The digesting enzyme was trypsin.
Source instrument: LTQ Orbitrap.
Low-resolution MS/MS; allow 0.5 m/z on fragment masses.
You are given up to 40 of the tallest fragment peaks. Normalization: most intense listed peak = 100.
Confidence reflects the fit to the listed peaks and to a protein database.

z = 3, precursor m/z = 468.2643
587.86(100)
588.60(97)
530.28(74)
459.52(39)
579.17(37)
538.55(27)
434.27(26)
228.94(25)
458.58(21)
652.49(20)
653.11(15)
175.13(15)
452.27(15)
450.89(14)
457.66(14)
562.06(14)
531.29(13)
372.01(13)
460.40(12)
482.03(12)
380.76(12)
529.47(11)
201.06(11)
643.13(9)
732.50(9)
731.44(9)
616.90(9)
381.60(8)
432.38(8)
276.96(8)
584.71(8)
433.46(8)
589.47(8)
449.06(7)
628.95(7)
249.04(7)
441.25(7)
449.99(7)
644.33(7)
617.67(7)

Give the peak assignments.
201.06 a2, 228.94 b2, 380.76 y6²⁺, 441.25 b4, 450.89 b8²⁺, 482.03 y8²⁺, 529.47 y9-H2O²⁺, 538.55 y9²⁺, 587.86 y10²⁺, 628.95 b11²⁺, 652.49 y11²⁺

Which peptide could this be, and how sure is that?
#1 VEVLSDEKLKDK (near certain)

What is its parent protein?
NAD-specific glutamate dehydrogenase (LEL_02317, A0A168I6L0, Akanthomyces lecanii), residues 473 to 484.

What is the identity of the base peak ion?
The annotation at m/z 587.86 is y10²⁺, which stands for the last 10 residues (VLSDEKLKDK), charge 2+.

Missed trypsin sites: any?
2; cleavage was missed after K8 and K10.